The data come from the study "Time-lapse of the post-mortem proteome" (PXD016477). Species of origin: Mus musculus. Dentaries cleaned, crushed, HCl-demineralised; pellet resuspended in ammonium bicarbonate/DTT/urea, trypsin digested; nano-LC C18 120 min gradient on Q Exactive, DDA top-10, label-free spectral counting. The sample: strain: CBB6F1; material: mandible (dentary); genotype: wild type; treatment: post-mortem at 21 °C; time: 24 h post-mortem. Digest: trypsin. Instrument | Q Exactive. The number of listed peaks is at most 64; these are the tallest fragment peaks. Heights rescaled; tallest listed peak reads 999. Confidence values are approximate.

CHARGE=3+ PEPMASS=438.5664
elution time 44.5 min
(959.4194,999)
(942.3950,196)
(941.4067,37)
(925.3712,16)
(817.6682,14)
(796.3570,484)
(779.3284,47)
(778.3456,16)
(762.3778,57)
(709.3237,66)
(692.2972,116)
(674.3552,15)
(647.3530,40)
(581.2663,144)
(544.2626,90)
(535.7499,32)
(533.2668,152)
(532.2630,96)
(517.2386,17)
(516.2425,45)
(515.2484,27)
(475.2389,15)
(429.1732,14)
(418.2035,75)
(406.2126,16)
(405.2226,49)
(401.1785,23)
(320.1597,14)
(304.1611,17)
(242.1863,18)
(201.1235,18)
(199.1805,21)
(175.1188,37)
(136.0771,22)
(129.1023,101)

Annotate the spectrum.
175.1188: y1 +R; 304.1611: y2 +E; 418.2035: y3 +N; 581.2663: y4 +Y; 709.3237: y5 +Q; 796.3570: y6 +S; 959.4194: y7 +Y; 544.2626: y8^2 +K; 401.1785: y3-NH3; 692.2972: y5-NH3; 778.3456: y6-H2O; 779.3284: y6-NH3; 941.4067: y7-H2O; 942.3950: y7-NH3; 535.7499: y8-NH3^2; 199.1805: a2; 242.1863: internal LK; 136.0771: Imm-Y

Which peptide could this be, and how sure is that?
ILKYSQYNER - 0.99

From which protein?
Factor VII-activating protease (Habp2, Q8K0D2), residues 393 to 402.

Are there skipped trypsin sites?
The peptide has 1, after K3.

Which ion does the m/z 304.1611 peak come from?
mz=304.1611; ion=y2; description=the last 2 residues (ER), charge 1+

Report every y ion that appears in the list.
y1, y2, y3, y4, y5, y6, y7 and y8.